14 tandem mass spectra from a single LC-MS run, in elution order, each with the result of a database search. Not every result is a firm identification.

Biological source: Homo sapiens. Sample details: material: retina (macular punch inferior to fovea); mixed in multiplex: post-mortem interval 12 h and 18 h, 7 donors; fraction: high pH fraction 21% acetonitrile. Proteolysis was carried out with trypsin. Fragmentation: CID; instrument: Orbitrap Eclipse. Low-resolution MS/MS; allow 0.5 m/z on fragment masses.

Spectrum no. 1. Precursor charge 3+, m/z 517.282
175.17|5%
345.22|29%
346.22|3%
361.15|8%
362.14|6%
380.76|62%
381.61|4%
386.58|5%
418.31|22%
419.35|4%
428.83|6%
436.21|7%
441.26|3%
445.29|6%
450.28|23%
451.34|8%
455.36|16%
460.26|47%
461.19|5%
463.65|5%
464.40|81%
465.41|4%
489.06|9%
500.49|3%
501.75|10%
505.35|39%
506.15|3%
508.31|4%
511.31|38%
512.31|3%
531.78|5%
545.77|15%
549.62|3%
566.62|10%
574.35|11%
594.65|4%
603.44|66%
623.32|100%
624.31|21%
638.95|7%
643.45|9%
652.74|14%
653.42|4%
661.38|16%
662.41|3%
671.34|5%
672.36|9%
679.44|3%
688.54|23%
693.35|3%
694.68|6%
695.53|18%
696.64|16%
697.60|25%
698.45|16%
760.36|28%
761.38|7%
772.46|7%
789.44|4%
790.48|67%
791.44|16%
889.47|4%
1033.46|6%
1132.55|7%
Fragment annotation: y1 (175.17) | y3 (345.22) | y4 (460.26) | y5 (623.32) | y6 (760.36) | y6^2+ (380.76) | y7 (889.47) | y7^2+ (445.29) | y8^2+ (489.06) | y9 (1033.46) | y10 (1132.55) | y10^2+ (566.62) | b1 (418.31) | b3 (574.35) | b4 (661.38) | b5 (790.48) | b6^2+ (464.40) | b7^2+ (545.77) | b8^2+ (603.44) | b9^2+ (652.74) | b10^2+ (688.54) | y7-H2O^2+ (436.21) | y9-H2O^2+ (508.31) | b4-H2O (643.45) | b5-H2O (772.46) | b6-H2O^2+ (455.36) | b10-H2O^2+ (679.44) | p-H2O^3+ (511.31) | b1 M+1 (419.35) | y4 M+1 (461.19) | y5 M+1 (624.31) | b4 M+1 (662.41) | y6 M+1 (761.38) | b5 M+1 (791.44)
Matches:
#1 [+304.2071]-IVGSEHYDVAR, probability 99%
PTMs: a TMTpro tag on the N-terminus
Monoisotopic mass: 1548.8221 Da
Share of listed intensity explained: 75%
Protein match: ATP synthase F(1) complex subunit beta, mitochondrial (ATP5F1B, P06576)
Taxon: Homo sapiens
Order not fixed by the main ion series: none

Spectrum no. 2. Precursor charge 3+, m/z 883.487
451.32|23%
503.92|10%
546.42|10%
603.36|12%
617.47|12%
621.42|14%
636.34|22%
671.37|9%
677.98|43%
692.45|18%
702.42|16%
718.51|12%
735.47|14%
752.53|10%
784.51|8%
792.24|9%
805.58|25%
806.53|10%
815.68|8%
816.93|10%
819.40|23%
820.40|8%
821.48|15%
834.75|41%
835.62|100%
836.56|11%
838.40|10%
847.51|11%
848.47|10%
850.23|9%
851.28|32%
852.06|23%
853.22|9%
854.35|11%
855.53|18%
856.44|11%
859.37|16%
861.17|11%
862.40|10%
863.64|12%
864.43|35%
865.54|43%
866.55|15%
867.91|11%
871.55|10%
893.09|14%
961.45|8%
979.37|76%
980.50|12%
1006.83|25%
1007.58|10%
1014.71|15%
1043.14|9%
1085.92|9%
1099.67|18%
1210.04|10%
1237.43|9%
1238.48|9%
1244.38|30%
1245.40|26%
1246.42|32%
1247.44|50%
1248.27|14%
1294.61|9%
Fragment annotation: y1 (451.32) | y3 (621.42) | y4 (692.45) | y5 (821.48) | y7^2+ (677.98) | y8^2+ (735.47) | y9^2+ (792.24) | y10^2+ (835.62) | y11^2+ (893.09) | b3 (636.34) | b5 (864.43) | b9 (1294.61) | b13^2+ (1014.71) | b14^2+ (1043.14) | b15^2+ (1099.67) | y2-H2O (546.42) | b6-H2O (961.45) | b6 or b12^2+ (979.37)
Matches:
#1 [+304.2071]-SEDLDN[+0.9840]SIDK[+304.2071]TEAGIK[+304.2071], probability 98%
PTMs: a TMTpro tag on the N-terminus, deamidation on N6, a TMTpro tag on K10 and a TMTpro tag on K16
Monoisotopic mass: 2647.4374 Da
Share of listed intensity explained: 38%
Protein match: Structural maintenance of chromosomes protein 3 (SMC3, Q9UQE7)
Taxon: Homo sapiens
Order not fixed by the main ion series: S1-D3, L4-D5, K10-T11

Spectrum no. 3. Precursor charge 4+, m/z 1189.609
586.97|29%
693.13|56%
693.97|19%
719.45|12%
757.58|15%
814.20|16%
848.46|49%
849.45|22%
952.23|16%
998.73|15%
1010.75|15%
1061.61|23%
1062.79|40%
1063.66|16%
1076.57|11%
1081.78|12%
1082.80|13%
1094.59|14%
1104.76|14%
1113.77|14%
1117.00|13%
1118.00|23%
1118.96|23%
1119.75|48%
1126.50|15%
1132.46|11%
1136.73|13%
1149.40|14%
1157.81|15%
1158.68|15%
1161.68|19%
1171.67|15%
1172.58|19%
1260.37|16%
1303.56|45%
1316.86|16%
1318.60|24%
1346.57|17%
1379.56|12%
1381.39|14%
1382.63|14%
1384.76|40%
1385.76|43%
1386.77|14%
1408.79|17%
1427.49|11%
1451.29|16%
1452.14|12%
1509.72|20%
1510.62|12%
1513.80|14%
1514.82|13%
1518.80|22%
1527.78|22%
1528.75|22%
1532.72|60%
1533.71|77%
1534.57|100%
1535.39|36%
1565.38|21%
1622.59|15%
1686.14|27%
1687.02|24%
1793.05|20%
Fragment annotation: y4 (1172.58) | y4^2+ (586.97) | y6 (1384.76) | y6^2+ (693.13) | y7 (1513.80) | y7^2+ (757.58) | y8^2+ (814.20) | y10^2+ (952.23) | y29^3+ (1451.29) | b4 (719.45) | b5 (848.46) | b8 (1161.68) | b14^2+ (1062.79) | b15^2+ (1118.96) | b24^2+ (1686.14) | b5 M+1 (849.45) | y6 M+1 (1385.76) | y7 M+1 (1514.82)
Matches:
#1 [+304.2071]-VESVEPSENEASK[+304.2071]ELEPEMEFEIEPDK[+304.2071]EC[+57.0215]K[+304.2071] at M+1, probability 70%
#2 [+304.2071]-VESVEPSEN[+0.9840]EASK[+304.2071]ELEPEMEFEIEPDK[+304.2071]EC[+57.0215]K[+304.2071], probability 15%
The extra dalton could be deamidation or an isotope peak.
Protein match: Pinin (PNN, Q9H307)
Taxon: Homo sapiens

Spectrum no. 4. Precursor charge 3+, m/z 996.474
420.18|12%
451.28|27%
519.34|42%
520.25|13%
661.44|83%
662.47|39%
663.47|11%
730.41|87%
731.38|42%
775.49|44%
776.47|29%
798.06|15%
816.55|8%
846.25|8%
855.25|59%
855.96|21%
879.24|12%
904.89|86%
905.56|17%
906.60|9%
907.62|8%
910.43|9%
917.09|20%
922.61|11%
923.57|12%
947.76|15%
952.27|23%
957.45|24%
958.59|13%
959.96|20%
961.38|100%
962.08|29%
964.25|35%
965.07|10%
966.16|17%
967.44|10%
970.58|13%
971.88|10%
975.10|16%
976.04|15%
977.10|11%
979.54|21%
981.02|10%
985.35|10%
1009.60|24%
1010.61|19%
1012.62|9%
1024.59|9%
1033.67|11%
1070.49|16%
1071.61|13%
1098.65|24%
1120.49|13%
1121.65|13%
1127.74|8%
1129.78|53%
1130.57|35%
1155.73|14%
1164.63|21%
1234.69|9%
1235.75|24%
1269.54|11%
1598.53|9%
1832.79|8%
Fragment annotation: y1 (451.28) | y3 (661.44) | y4 (775.49) | y5 (922.61) | y6 (1009.60) | y17^2+ (1129.78) | b1 (420.18) | b2 (519.34) | b4 (730.41) | b7 (1070.49) | b16^2+ (1033.67) | b20^2+ (1269.54) | y5-NH3 (905.56) | y17-H2O^2+ (1120.49) | b15-H2O^2+ (981.02) | b16-H2O^2+ (1024.59) | b2 M+1 (520.25) | y3 M+1 (662.47) | b4 M+1 (731.38) | y5-NH3 M+1 (906.60) | y6 M+1 (1010.61) | b7 M+1 (1071.61)
Matches:
#1 [+304.2071]-DVPNPN[+0.9840]QDDDDDEGFSFNPLK[+304.2071], probability 35%
#2 [+304.2071]-DVPN[+0.9840]PNQDDDDDEGFSFNPLK[+304.2071], probability 25%
#3 [+304.2071]-DVPNPNQDDDDDEGFSFN[+0.9840]PLK[+304.2071], probability 10%
#4 [+304.2071]-DVPNPNQ[+0.9840]DDDDDEGFSFNPLK[+304.2071], probability 10%
The peaks do not settle the modification site.

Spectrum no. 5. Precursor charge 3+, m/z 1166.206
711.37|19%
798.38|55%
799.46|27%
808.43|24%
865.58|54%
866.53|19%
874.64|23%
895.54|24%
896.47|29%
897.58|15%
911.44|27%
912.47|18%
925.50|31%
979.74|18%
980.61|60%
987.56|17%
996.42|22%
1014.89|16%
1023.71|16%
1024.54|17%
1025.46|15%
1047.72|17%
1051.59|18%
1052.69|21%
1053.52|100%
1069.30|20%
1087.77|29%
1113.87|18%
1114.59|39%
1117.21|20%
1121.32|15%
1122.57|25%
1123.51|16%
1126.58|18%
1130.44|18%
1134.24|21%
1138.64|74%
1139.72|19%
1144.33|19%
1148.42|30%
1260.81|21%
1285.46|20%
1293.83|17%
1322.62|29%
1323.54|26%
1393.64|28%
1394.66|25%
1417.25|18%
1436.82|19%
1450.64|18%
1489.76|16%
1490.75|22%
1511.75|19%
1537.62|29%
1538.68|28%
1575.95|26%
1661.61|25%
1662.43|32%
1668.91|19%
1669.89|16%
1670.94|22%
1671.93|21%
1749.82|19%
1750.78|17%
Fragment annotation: y6 (711.37) | y7 (798.38) | y8 (911.44) | y9 (1024.54) | y13 (1490.75) | y15^2+ (874.64) | y17^2+ (980.61) | y19^2+ (1052.69) | y27^2+ (1417.25) | b5 (808.43) | b8 (1122.57) | b10 (1322.62) | b11 (1393.64) | b12 (1450.64) | b13 (1537.62) | b15 (1749.82) | b22^2+ (1293.83) | b26^2+ (1511.75) | b27^2+ (1575.95) | b6 or y15-H2O^2+ (865.58) | y7 M+1 (799.46) | y8 M+1 (912.47) | b8 M+1 (1123.51) | b10 M+1 (1323.54) | b11 M+1 (1394.66) | b13 M+1 (1538.68) | b15 M+1 (1750.78)
Matches:
#1 [+304.2071]-TEEGSGPC[+57.0215]AEAGSPDQEGFFN[+0.9840]LLSHVQGDR, probability 50%
#2 [+304.2071]-TEEGSGPC[+57.0215]AEAGSPDQ[+0.9840]EGFFNLLSHVQGDR, probability 35%
#3 [+304.2071]-TEEGSGPC[+57.0215]AEAGSPDQEGFFNLLSHVQGDR at M+1, probability 10%
Protein match: Purkinje cell protein 2 homolog (PCP2, Q8IVA1)
Taxon: Homo sapiens

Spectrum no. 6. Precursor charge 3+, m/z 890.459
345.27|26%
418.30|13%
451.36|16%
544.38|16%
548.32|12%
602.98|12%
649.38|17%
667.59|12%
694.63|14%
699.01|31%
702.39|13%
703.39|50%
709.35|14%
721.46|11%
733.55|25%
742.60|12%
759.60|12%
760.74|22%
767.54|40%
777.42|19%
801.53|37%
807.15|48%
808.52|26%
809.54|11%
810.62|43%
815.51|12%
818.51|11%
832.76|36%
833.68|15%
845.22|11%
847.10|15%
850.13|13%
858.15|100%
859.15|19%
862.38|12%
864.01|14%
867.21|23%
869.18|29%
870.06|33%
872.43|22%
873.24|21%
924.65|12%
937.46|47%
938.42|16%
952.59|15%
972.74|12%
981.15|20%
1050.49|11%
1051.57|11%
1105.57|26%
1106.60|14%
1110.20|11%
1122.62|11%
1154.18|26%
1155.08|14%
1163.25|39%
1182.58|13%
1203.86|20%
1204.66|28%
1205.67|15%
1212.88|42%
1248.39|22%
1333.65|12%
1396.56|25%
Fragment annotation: y3 (345.27) | y6 (709.35) | y8 (937.46) | y9 (1050.49) | y13^2+ (733.55) | y15^2+ (832.76) | b1 (418.30) | b4 (721.46) | b5 (808.52) | b8 (1105.57) | b9 (1204.66) | b10 (1333.65) | b13^2+ (810.62) | b14^2+ (867.21) | b15^2+ (924.65) | b16^2+ (981.15) | b19^2+ (1163.25) | b20^2+ (1212.88) | b21^2+ (1248.39) | b4-H2O (703.39) | b13-H2O^2+ (801.53) | b14-H2O^2+ (858.15) | b19-H2O^2+ (1154.18) | b20-H2O^2+ (1203.86) | b5 M+1 (809.54) | y8 M+1 (938.42) | b8 M+1 (1106.60) | b9 M+1 (1205.67)
Matches:
#1 [+304.2071]-IESSSPTVVEGQTLDLNC[+47.9847]VVAR, probability 85%
PTMs: a TMTpro tag on the N-terminus and trioxidation on C18
Monoisotopic mass: 2668.3550 Da
Share of listed intensity explained: 55%
Protein match: Basement membrane-specific heparan sulfate proteoglycan core protein (HSPG2, P98160)
Taxon: Homo sapiens
Order not fixed by the main ion series: E2-S4, P6-T7, G11-T13, N17-V19

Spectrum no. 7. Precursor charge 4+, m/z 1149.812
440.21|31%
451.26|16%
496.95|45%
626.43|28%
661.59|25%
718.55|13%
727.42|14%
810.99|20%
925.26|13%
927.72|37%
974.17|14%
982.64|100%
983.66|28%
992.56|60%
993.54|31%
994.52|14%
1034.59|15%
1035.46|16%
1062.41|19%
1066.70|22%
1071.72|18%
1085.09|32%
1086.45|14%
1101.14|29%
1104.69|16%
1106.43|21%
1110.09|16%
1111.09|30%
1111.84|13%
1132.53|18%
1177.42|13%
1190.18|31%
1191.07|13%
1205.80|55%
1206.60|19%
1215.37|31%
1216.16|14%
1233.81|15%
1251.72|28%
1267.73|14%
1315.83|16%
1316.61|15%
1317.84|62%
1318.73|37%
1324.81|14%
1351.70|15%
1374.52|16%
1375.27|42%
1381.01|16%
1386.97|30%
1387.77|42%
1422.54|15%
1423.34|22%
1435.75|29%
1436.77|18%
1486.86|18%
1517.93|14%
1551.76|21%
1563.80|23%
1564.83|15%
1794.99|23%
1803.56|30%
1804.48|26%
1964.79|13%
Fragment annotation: y1 (451.26) | y5 (982.64) | b13^2+ (927.72) | b20^2+ (1315.83) | b22^2+ (1386.97) | b23^2+ (1422.54) | y5 M+1 (983.66)
Matches:
#1 [+304.2071]-LDPQLQLHC[+57.0215]SDEISSLC[+57.0215]AEEAAAQEQTGQVEEC[+57.0215]LK[+304.2071] at M+1, probability 35%
#2 [+304.2071]-LDPQLQ[+0.9840]LHC[+57.0215]SDEISSLC[+57.0215]AEEAAAQEQTGQVEEC[+57.0215]LK[+304.2071], probability 10%
#3 [+304.2071]-LDPQ[+0.9840]LQLHC[+57.0215]SDEISSLC[+57.0215]AEEAAAQEQTGQVEEC[+57.0215]LK[+304.2071], probability 10%

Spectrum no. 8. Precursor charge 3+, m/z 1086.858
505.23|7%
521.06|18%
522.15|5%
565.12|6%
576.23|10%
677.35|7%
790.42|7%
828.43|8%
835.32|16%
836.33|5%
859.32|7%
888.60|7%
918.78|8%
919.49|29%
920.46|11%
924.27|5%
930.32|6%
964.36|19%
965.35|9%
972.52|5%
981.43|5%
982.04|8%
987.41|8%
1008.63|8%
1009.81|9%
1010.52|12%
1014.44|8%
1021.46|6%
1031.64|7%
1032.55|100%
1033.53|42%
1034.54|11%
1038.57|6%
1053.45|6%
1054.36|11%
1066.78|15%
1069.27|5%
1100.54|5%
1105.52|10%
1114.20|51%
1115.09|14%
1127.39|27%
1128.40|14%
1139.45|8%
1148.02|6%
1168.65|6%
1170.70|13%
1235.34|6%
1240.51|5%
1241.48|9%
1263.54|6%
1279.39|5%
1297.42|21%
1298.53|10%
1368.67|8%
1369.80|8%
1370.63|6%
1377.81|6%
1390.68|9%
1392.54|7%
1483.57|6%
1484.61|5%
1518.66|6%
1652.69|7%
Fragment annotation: y4 (505.23) | y5 (576.23) | y7 (835.32) | y8 (964.36) | y9 (1127.39) | y10 (1240.51) | y11 (1297.42) | y13 (1483.57) | y17^2+ (1008.63) | y19^2+ (1114.20) | y20^2+ (1170.70) | b4 (677.35) | b5 (790.42) | b6 (919.49) | b7 (1032.55) | b10 (1390.68) | b11 (1518.66) | b13^2+ (888.60) | b15^2+ (981.43) | b16^2+ (1009.81) | b17^2+ (1066.78) | b18^2+ (1148.02) | b22^2+ (1377.81) | b7-H2O (1014.44) | b15-H2O^2+ (972.52) | y12 or b22-H2O^2+ (1368.67) | y7 M+1 (836.33) | b6 M+1 (920.46) | y8 M+1 (965.35) | b7 M+1 (1033.53) | y9 M+1 (1128.40) | y11 M+1 (1298.53) | y13 M+1 (1484.61)
Matches:
#1 [+304.2071]-SN[+0.9840]GILEIPNFQQEDAGLYEC[+57.0215]VAENSR, probability 95%
PTMs: a TMTpro tag on the N-terminus, deamidation on N2 and carbamidomethylation on C20
Monoisotopic mass: 3257.5471 Da
Share of listed intensity explained: 68%
Protein match: Contactin-4 (CNTN4, Q8IWV2)
Taxon: Homo sapiens
Order not fixed by the main ion series: S1-I4, P8-N9, Q12-E13, D14-A15, C20-V21, E23-R26

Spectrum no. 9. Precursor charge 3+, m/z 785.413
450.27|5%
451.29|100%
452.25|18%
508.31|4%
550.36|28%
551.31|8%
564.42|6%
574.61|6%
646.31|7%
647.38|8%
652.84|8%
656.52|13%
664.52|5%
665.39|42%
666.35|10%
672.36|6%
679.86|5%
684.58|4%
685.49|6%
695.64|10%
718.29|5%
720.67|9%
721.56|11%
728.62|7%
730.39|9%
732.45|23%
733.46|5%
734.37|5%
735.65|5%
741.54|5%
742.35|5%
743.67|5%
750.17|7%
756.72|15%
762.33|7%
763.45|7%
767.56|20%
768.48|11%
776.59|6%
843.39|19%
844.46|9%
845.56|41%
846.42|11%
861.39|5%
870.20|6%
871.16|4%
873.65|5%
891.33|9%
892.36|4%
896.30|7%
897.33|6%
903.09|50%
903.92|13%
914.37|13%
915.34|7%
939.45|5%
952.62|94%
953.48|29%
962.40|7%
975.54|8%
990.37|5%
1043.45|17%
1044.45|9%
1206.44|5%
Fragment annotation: y1 (451.29) | y2 (550.36) | y3 (665.39) | y8^2+ (656.52) | y10^2+ (756.72) | b6 (730.39) | b7 (843.39) | b8 (914.37) | b9 (1043.45) | b10 (1206.44) | b12^2+ (732.45) | b14^2+ (845.56) | b15^2+ (903.09) | b16^2+ (952.62) | y3-H2O or y8-H2O^2+ (647.38) | y1 M+1 (452.25) | y2 M+1 (551.31) | y3 M+1 (666.35) | b7 M+1 (844.46) | b8 M+1 (915.34) | b9 M+1 (1044.45)
Matches:
#1 DVMQQQLAEYQELLDVK[+304.2071], probability 99%
PTMs: a TMTpro tag on K17
Monoisotopic mass: 2353.2160 Da
Share of listed intensity explained: 63%
Protein match: Lamin-B2 (LMNB2, Q03252)
Taxon: Homo sapiens
Order not fixed by the main ion series: D1-Q6, Q11-E12

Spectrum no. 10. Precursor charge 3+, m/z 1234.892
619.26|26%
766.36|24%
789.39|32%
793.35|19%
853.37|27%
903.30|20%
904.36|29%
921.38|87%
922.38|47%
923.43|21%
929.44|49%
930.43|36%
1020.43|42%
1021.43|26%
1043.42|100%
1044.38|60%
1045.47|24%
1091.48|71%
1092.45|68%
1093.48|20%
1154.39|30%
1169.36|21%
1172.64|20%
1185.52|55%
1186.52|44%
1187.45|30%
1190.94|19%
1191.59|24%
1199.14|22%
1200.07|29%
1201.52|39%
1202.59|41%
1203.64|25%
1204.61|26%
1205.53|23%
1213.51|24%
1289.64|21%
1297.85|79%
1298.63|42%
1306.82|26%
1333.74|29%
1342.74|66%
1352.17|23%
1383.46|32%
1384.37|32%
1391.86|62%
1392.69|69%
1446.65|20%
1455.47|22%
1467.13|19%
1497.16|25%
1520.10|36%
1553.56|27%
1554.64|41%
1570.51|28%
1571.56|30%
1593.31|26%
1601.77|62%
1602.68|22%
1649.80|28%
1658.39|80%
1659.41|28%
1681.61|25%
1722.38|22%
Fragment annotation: y6 (793.35) | y7 (921.38) | y8 (1020.43) | y9 (1091.48) | y10 (1204.61) | y12 (1392.69) | b3 (619.26) | b4 (766.36) | b5 (929.44) | b6 (1043.42) | b19^2+ (1306.82) | b21^2+ (1391.86) | b22^2+ (1455.47) | b23^2+ (1520.10) | y7-NH3 (904.36) | b10-NH3 (1553.56) | b22-H2O^2+ (1446.65) | y7 M+1 (922.38) | b5 M+1 (930.43) | y8 M+1 (1021.43) | b6 M+1 (1044.38) | y10 M+1 (1205.53)
Matches:
#1 [+304.2071]-AQDFYNWPDESFDEM[+15.9949]DSTLAVQQYIQQN, probability 75%
#2 [+304.2071]-AQDFYNWP[+15.9949]DESFDEMDSTLAVQQYIQQN, probability 10%
The peaks do not settle the modification site.
Protein match: MOB-like protein phocein (MOB4, Q9Y3A3)
Taxon: Homo sapiens

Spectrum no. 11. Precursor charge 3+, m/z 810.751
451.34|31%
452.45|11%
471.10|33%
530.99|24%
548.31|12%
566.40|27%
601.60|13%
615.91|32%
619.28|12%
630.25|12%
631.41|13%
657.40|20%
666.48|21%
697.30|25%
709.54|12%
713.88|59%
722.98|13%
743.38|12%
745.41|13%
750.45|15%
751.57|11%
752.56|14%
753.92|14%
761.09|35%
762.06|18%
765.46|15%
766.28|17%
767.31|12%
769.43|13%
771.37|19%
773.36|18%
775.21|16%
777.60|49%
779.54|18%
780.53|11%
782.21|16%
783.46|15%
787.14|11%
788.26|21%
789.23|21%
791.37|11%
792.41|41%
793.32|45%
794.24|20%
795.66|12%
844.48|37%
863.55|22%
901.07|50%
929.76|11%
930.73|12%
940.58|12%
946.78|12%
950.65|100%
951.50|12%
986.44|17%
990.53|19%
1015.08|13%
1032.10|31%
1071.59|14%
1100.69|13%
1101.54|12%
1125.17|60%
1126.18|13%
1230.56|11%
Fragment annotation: y5 (630.25) | y6 (743.38) | y9 (986.44) | b4 (631.41) | b5 (745.41) | b10 (1230.56) | b10^2+ (615.91) | b11^2+ (666.48) | b12^2+ (722.98) | b15^2+ (844.48) | b16^2+ (901.07) | b17^2+ (950.65) | b18^2+ (1032.10) | b20^2+ (1125.17) | b12-H2O^2+ (713.88)
Matches:
#1 [+304.2071]-AIAANEADAVTLDAGLVYDAY, probability 90%
PTMs: a TMTpro tag on the N-terminus
Monoisotopic mass: 2429.2287 Da
Share of listed intensity explained: 35%
Protein match: Serotransferrin (TF, P02787)
Taxon: Homo sapiens
Order not fixed by the main ion series: A1-A4, E6-V10, D13-G15, D19-A20

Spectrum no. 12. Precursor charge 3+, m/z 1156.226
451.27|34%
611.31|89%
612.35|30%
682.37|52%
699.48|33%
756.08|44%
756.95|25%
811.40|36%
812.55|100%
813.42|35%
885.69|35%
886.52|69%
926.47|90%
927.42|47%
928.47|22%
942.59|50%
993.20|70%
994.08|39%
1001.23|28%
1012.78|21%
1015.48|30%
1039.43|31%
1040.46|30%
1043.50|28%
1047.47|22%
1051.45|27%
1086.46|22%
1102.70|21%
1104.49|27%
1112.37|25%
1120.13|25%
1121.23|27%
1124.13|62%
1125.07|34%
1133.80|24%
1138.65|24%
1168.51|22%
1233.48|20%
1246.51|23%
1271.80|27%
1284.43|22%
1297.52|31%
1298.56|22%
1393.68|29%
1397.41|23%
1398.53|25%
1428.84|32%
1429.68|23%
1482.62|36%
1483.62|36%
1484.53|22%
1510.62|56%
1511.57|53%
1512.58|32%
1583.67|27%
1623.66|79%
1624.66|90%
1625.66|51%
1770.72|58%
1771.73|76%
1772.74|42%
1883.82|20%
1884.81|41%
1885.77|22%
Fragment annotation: y1 (451.27) | y2 (611.31) | y3 (682.37) | y4 (811.40) | y5 (926.47) | y6 (1039.43) | y7 (1168.51) | y8 (1297.52) | y10 (1482.62) | y11 (1583.67) | b6 (1112.37) | b8 (1284.43) | b9 (1397.41) | b10 (1510.62) | b11 (1623.66) | b12 (1770.72) | b12^2+ (885.69) | b13 (1883.82) | b13^2+ (942.59) | b14^2+ (993.20) | b22^2+ (1428.84) | y2 M+1 (612.35) | y5 M+1 (927.42) | y8 M+1 (1298.56) | y10 M+1 (1483.62) | b10 M+1 (1511.57) | b11 M+1 (1624.66) | b12 M+1 (1771.73)
Matches:
#1 [+304.2071]-MC[+57.0215]EEEEGDLLLFLTGQEEIDEAC[+57.0215]K[+304.2071], probability 99%
PTMs: a TMTpro tag on the N-terminus, carbamidomethylation on C2, carbamidomethylation on C23 and a TMTpro tag on K24
Monoisotopic mass: 3465.6487 Da
Share of listed intensity explained: 52%
Protein match: ATP-dependent RNA helicase DHX15 (DHX15, O43143)
Taxon: Homo sapiens
Order not fixed by the main ion series: M1-E6, G7-D8, G15-Q16

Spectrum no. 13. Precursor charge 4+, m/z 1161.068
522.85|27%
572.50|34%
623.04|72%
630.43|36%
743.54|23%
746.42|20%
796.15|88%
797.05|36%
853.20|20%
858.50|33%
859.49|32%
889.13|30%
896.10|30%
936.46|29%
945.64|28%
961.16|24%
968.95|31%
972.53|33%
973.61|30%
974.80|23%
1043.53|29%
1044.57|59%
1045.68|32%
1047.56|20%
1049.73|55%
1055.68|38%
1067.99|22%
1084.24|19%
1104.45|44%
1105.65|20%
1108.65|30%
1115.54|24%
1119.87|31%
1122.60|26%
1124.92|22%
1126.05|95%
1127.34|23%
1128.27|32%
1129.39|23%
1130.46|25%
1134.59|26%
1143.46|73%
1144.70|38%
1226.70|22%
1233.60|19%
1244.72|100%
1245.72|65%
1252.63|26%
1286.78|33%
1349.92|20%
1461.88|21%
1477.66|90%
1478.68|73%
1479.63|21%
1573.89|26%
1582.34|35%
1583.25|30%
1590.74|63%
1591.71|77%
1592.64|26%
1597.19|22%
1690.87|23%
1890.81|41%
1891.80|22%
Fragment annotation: y9 (1047.56) | y19^2+ (1126.05) | y28^2+ (1591.71) | y29^3+ (1104.45) | b6 (1130.46) | b13^2+ (945.64) | b17^2+ (1115.54)
Matches:
#1 [+304.2071]-FIEC[+57.0215]YIAEQNMVSIAVGC[+57.0215]ATRN[+0.9840]RTVPFC[+57.0215]STFAAFFTR at M+1, probability 20%
#2 [+304.2071]-FIEC[+57.0215]YIAEQN[+0.9840]MVSIAVGC[+57.0215]ATRNRTVPFC[+57.0215]STFAAFFTR at M+1, probability 15%

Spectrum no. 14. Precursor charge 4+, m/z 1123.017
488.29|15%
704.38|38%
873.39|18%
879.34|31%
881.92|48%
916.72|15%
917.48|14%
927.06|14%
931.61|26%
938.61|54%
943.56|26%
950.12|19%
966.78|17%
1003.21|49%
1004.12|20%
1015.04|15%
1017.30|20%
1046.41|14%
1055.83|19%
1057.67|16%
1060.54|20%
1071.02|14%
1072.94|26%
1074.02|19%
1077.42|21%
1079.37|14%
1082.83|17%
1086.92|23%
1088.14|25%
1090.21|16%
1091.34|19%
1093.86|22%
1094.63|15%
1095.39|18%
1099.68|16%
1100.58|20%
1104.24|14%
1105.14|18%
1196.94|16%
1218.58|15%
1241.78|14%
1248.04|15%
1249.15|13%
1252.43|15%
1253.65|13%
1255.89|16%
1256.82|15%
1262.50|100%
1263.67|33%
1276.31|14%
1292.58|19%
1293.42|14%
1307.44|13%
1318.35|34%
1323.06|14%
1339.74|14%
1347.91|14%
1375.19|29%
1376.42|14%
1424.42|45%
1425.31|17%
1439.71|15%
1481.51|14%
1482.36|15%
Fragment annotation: y4 (488.29) | y6 (704.38) | y8 (931.61) | y11 (1292.58) | y12 (1439.71) | y22^2+ (1307.44) | b14^2+ (881.92) | b15^2+ (938.61) | b16^2+ (1003.21) | b17^2+ (1046.41) | b19^2+ (1196.94) | b21^2+ (1318.35) | b23^2+ (1424.42) | y11 M+1 (1293.42)
Matches:
#1 [+304.2071]-SRDN[+0.9840]GPDGM[+15.9949]EPEGVIESNWNEIVDSFDDMNLSESLLR at M+1, probability 75%